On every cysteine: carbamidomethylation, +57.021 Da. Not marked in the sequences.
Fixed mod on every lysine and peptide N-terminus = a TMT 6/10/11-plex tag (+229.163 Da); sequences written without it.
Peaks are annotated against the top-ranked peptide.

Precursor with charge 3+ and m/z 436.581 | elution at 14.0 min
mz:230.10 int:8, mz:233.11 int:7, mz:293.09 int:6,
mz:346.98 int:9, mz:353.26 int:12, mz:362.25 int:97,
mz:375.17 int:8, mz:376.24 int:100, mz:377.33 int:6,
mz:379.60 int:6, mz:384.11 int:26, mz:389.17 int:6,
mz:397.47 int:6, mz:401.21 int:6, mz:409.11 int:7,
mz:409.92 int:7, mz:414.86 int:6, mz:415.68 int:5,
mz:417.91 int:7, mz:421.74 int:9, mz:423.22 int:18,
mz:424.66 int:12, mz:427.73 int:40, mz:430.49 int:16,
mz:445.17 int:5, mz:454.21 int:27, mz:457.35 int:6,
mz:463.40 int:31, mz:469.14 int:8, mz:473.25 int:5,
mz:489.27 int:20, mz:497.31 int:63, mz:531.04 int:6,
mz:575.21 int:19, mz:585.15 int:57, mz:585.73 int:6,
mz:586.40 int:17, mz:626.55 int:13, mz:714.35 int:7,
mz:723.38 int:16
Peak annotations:
- 376.24: y1
- 463.40: y2
- 626.55: y3
- 723.38: y4
- 362.25: y4^2+
- 427.73: y5^2+
- 454.21: b2
- 585.15: b3
- 293.09: b3^2+
- 423.22: b5^2+
- 445.17: y2-H2O
- 353.26: y4-H2O^2+
- 377.33: y1 iso1
Suggested sequence: SHMPYSK (confidence 99%)
Modified residues: only the fixed ones | Formula: C53[13C]8H96N12[15N]2O15S | Calculated monoisotopic mass: 1306.7109 Da | Intensity explained: 58% | Protein: Cytidine deaminase (cdd, Q8X648) | Organism: Escherichia coli | Order taken from the database: S1-H2

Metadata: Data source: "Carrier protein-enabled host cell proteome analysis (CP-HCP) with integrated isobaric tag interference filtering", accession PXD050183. The sample analysed here came from Escherichia coli. Sample conditions: strain: DH5-alpha; material: cell lysate digest; medium: LB broth. The digestion used trypsin. Data were collected with CID fragmentation on Orbitrap Fusion. The fragment scans are low resolution (about ±0.5 m/z).